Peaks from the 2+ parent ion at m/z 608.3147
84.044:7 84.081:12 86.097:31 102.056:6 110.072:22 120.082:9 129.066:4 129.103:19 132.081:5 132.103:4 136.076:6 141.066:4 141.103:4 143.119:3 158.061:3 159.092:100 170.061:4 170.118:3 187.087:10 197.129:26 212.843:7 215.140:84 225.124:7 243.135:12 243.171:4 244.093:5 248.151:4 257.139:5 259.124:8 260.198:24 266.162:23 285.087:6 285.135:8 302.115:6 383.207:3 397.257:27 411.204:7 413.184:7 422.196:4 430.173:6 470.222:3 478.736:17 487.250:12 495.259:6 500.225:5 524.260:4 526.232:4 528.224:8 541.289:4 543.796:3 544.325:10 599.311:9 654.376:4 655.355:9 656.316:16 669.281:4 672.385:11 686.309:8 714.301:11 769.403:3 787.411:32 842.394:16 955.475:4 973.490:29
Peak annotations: immonium E-18 = 84.044; immonium K-17 = 84.081; immonium L/I = 86.097; a1 = 102.056; immonium H = 110.072; immonium F = 120.082; y1 = 132.103; immonium W = 159.092; a2 = 215.140; b2-18 = 225.124; b2 = 243.135; y2-17 = 243.171; internal DQ = 244.093; internal FH-28 = 257.139; y2 = 260.198; internal HK = 266.162; internal FH = 285.135; internal WD = 302.115; y3 = 397.257; b3-18 = 411.204; internal WDQ = 430.173; y7-17^2+ = 478.736; y7^2+ = 487.250; b4-18 = 526.232; internal DQFH = 528.224; internal QFHK = 541.289; y8^2+ = 543.796; y4 = 544.325; prec-18^2+ = 599.311; y5-17 = 655.355; y5 = 672.385; y6-18 = 769.403; y6 = 787.411; y7-18 = 955.475; y7 = 973.490
Top hit: ELWDQFHKL
Posterior probability: 99%
PTMs: none; Monoisotopic mass: 1214.6084 Da; Precursor mass error: +5.3 ppm; Explained intensity: 73%; Cleavages seen: 8 of 8; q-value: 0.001; Precursor neutral mass: 1214.615 Da

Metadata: Taxonomy: Homo sapiens. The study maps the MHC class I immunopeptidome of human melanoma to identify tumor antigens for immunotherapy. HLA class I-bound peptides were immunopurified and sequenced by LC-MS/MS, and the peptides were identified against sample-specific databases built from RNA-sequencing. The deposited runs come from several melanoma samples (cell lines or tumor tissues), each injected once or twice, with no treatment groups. Experimental condition: extract: MHC class I immunoprecipitated peptides. The analysis was done without digesting the sample with a protease. Data were collected on orbitrap.